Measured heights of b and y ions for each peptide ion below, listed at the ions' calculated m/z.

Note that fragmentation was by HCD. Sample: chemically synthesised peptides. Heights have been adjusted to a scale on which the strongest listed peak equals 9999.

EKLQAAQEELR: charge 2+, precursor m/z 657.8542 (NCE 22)
(258.145, 3332) = b2
(288.203, 6664) = y2
(371.229, 9999) = b3
(593.333, 6664) = y10++
(674.347, 3332) = y5
(745.384, 9999) = y6
(816.421, 9999) = y7
(944.480, 9999) = y8
(1057.564, 9999) = y9

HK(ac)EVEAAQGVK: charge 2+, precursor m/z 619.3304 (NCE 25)
(147.113, 1899) = y1
(246.181, 500) = y2
(303.203, 1700) = y3
(308.172, 9999) = b2
(368.685, 200) = b6++
(404.203, 700) = b7++
(431.261, 800) = y4
(437.214, 1300) = b3
(468.233, 500) = b8++
(496.743, 3000) = b9++
(502.298, 600) = y5
(536.283, 1200) = b4
(546.278, 500) = b10++
(550.801, 4699) = y10++
(573.336, 1500) = y6
(665.325, 1300) = b5
(702.378, 1700) = y7
(736.362, 900) = b6
(801.446, 2199) = y8
(807.400, 1000) = b7
(930.489, 7597) = y9
(935.458, 900) = b8
(992.480, 1400) = b9
(1091.548, 1400) = b10
(1100.595, 3200) = y10

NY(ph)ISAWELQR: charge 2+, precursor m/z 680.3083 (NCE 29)
(175.119, 800) = y1
(303.178, 700) = y2
(358.080, 8700) = b2
(416.262, 1200) = y3
(471.164, 2800) = b3
(545.304, 2500) = y4
(558.196, 600) = b4
(629.233, 300) = b5
(731.383, 4199) = y5
(802.421, 2800) = y6
(815.312, 200) = b6
(889.453, 9999) = y7
(944.355, 200) = b7
(1002.537, 6498) = y8
(1245.566, 500) = y9

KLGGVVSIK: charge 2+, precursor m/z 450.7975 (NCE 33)
(147.113, 6137) = y1
(242.186, 1591) = b2
(260.197, 2046) = y2
(299.208, 1591) = b3
(321.203, 227) = b7++
(347.229, 5227) = y3
(446.297, 2046) = y4
(455.298, 909) = b5
(554.366, 909) = b6
(602.387, 682) = y6
(641.398, 2046) = b7
(659.409, 9999) = y7
(754.482, 682) = b8
(772.493, 6365) = y8

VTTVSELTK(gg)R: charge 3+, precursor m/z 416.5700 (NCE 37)
(175.119, 2900) = y1
(201.123, 5800) = b2
(417.257, 1899) = y2
(518.305, 5800) = y3
(631.389, 5000) = y4
(760.431, 2099) = y5
(831.446, 300) = b8
(847.463, 9999) = y6
(946.532, 1999) = y7

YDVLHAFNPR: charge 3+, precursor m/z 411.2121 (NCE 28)
(175.119, 300) = y1
(272.172, 1100) = y2
(279.098, 1100) = b2
(314.658, 400) = b5++
(350.177, 200) = b6++
(371.193, 9999) = y6++
(378.166, 300) = b3
(386.215, 900) = y3
(427.735, 3899) = y7++
(477.269, 2199) = y8++
(533.283, 2800) = y4
(534.783, 8300) = y9++
(604.320, 5898) = y5
(741.379, 2800) = y6
(854.463, 600) = y7

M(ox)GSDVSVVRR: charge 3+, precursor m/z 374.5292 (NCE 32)
(175.119, 6298) = y1
(205.064, 300) = b2
(215.648, 500) = y3++
(265.182, 1100) = y4++
(308.698, 7797) = y5++
(331.220, 400) = y2
(358.232, 9999) = y6++
(415.746, 2500) = y7++
(430.288, 1000) = y3
(459.262, 1999) = y8++
(487.773, 3999) = y9++
(529.357, 500) = y4
(616.389, 1500) = y5

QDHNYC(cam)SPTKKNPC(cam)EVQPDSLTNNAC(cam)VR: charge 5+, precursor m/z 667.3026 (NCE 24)
(175.119, 1700) = y1
(244.093, 300) = b2
(253.131, 200) = y4++
(274.187, 900) = y2
(310.153, 300) = y5++
(367.174, 700) = y6++
(381.152, 300) = b3
(409.648, 100) = b6++
(417.698, 2500) = y7++
(434.218, 4299) = y3
(453.164, 100) = b7++
(474.240, 400) = y8++
(495.195, 200) = b4
(505.255, 6098) = y4
(517.756, 200) = y9++
(619.298, 6098) = y5
(623.796, 200) = y11++
(653.621, 1000) = b16+++
(680.309, 100) = b11++
(696.307, 6801) = b17+++
(728.658, 200) = b18+++
(733.341, 9999) = y6
(737.331, 300) = b12++
(767.000, 2300) = b19+++
(796.011, 5497) = b20+++
(833.706, 1700) = b21+++
(834.389, 8900) = y7
(867.388, 400) = b22+++
(905.321, 500) = b7
(905.403, 200) = b23+++
(943.417, 200) = b24+++
(947.473, 300) = y8
(979.928, 600) = b16++
(1034.505, 700) = y9
(1043.957, 1700) = b17++

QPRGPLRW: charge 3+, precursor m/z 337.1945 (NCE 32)
(205.097, 800) = y1
(286.171, 1400) = y4++
(325.193, 800) = b6++
(361.198, 7797) = y2
(392.732, 800) = y6++
(403.243, 1600) = b7++
(439.241, 200) = b4
(441.259, 4199) = y7++
(474.282, 9999) = y3
(571.335, 2400) = y4
(628.357, 2800) = y5
(649.378, 800) = b6